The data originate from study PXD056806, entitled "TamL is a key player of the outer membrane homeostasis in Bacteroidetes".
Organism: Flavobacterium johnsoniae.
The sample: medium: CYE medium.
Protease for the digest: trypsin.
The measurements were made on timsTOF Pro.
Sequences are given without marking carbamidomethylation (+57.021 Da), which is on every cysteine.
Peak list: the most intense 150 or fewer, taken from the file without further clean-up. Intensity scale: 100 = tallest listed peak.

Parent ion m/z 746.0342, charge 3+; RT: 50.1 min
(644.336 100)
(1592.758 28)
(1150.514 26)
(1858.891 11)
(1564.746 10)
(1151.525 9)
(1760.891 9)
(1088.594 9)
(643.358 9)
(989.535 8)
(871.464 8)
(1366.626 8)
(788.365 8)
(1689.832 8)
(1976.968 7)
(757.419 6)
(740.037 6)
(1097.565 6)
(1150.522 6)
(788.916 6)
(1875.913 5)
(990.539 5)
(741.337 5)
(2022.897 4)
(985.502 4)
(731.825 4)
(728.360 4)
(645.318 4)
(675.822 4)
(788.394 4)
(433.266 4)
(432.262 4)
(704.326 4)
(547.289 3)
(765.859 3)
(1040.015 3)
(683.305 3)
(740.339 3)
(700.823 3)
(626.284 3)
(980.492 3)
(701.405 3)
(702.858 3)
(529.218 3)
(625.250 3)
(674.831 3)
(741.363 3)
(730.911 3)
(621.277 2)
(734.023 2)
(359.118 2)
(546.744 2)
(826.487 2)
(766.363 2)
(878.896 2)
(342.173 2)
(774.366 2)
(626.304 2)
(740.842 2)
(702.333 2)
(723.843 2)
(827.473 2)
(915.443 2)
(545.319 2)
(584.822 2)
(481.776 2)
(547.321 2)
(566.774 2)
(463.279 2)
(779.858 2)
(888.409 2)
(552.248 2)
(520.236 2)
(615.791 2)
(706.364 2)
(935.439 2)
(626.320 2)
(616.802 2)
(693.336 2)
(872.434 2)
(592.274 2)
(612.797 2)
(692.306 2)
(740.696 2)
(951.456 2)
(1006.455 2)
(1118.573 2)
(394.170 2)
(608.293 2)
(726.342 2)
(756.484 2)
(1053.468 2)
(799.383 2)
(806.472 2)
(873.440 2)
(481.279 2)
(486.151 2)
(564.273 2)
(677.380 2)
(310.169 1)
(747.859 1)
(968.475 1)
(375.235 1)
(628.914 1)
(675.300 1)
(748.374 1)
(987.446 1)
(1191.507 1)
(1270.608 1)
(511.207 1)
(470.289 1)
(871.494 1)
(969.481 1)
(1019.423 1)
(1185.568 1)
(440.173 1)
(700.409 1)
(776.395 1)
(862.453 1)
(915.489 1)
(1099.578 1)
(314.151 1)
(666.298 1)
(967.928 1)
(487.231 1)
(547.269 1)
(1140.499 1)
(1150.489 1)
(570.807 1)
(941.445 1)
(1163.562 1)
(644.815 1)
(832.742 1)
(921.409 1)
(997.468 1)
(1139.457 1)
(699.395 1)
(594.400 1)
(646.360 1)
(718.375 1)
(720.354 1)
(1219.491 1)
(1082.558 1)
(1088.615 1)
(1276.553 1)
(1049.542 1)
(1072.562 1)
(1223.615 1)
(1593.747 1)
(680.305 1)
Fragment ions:
| m/z | ion |
|---|---|
| 375.24 | y_3 +SLR |
| 432.26 | y_4 +G |
| 547.29 | y_5 +N(+0.98) |
| 644.34 | y_6 +P |
| 757.42 | y_7 +L |
| 871.46 | y_8 +N |
| 985.50 | y_9 +N |
| 1760.89 | y_16 |
| 1875.91 | y_17 +D |
| 1976.97 | y_18 +T |
| 626.30 | b_12++ |
| 740.34 | b_14++ +NN |
| 1592.76 | b_15 +L |
| 1689.83 | b_16 +P |
| 626.32 | y_6-H2O |
| 968.48 | y_9-NH3 |
| 872.43 | y_16-NH3++ |
| 1858.89 | y_17-NH3 |
| 529.22 | b_6-H2O |
| 731.83 | b_14-NH3++ |
| 788.37 | b_15-NH3++ |
| 740.04 | precursor-H2O+++ |
| 740.84 | b_14++ isotope |
| 969.48 | y_9-NH3 isotope |
Best candidate: GTTTDANGKYELNNLPN(+0.98)GSLR (secure)
Modified residues: deamidation on N17
Calculated monoisotopic mass: 2235.0768 Da
Cleavages seen: 10 of 20
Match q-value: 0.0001
From protein: Iron complex outermembrane recepter protein (SAMN05444388_101631, A0A1M5H058)
Protein positions: 47-67
Protein's organism: Flavobacterium johnsoniae
Order taken from the database: G1-T3, A6-L12, S19-R21